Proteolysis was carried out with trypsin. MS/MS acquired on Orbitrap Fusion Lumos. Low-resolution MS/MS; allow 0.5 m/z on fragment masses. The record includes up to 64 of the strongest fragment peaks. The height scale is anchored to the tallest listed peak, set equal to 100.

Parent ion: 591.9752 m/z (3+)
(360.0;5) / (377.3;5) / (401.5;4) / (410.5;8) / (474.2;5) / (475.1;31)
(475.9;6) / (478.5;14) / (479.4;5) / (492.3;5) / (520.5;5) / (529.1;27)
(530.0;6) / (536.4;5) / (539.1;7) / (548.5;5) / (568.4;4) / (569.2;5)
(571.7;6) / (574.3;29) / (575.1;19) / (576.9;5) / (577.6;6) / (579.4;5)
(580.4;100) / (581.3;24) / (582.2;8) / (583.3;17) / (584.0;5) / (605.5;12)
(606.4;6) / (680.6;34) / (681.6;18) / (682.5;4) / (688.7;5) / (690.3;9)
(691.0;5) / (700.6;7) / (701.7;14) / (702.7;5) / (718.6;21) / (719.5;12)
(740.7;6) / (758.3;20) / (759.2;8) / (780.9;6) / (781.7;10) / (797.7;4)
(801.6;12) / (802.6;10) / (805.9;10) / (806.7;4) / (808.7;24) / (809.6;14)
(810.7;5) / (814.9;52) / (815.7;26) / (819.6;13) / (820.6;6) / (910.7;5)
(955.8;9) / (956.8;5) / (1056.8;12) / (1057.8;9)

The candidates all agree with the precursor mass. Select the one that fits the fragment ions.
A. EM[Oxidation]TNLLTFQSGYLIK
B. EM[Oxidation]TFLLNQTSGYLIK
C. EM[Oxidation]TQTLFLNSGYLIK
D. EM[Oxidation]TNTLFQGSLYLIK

A, peptide EM[Oxidation]TNLLTFQSGYLIK.

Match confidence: near certain
Peak assignments: [(536.4, "y4+"), (680.6, "y6+"), (808.7, "y7+"), (955.8, "y8+"), (478.5, "y8++"), (1056.8, "y9+"), (529.1, "y9++"), (492.3, "b4+"), (605.5, "b5+"), (718.6, "b6+"), (819.6, "b7+"), (410.5, "b7++"), (701.7, "b12++"), (758.3, "b13++"), (814.9, "b14++"), (690.3, "y12-H2O++"), (700.6, "b6-H2O+"), (801.6, "b7-H2O+"), (475.1, "b8-H2O++"), (606.4, "b5+ isotope"), (681.6, "y6+ isotope"), (719.5, "b6+ isotope"), (809.6, "y7+ isotope"), (820.6, "b7+ isotope"), (956.8, "y8+ isotope"), (1057.8, "y9+ isotope")]